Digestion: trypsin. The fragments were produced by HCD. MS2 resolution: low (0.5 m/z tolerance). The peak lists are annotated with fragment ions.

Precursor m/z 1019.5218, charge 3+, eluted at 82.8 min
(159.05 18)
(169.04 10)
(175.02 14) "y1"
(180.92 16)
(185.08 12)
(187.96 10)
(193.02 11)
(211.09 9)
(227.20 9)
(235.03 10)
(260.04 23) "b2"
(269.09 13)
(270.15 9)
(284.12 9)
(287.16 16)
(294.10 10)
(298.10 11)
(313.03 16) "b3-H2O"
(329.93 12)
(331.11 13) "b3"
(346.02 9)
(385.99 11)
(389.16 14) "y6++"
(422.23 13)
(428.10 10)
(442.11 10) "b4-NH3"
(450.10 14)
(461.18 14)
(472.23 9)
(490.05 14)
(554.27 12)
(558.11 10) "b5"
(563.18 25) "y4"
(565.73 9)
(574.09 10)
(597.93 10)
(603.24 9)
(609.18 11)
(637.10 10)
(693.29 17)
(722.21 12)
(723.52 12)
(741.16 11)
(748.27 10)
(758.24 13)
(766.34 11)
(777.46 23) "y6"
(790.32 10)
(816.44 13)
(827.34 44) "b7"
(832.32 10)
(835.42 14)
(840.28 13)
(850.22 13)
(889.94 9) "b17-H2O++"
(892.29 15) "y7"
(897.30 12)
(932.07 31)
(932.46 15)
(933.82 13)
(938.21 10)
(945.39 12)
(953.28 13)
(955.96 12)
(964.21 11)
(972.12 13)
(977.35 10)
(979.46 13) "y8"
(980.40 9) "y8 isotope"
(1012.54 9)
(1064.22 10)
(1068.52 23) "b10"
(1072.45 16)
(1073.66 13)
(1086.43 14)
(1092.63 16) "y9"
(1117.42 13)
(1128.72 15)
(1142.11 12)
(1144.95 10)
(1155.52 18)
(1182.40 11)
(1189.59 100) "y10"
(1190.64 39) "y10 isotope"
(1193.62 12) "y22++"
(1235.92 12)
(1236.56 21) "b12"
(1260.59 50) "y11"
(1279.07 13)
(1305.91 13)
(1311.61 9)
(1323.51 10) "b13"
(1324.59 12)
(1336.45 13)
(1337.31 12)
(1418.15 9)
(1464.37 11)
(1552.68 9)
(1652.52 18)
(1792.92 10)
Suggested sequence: (+43.01)-ESAQVLRPGSPASLTC(+57.02)VAPLSDVDFQLR [likely, 80%]; anything else [unlikely, 20%]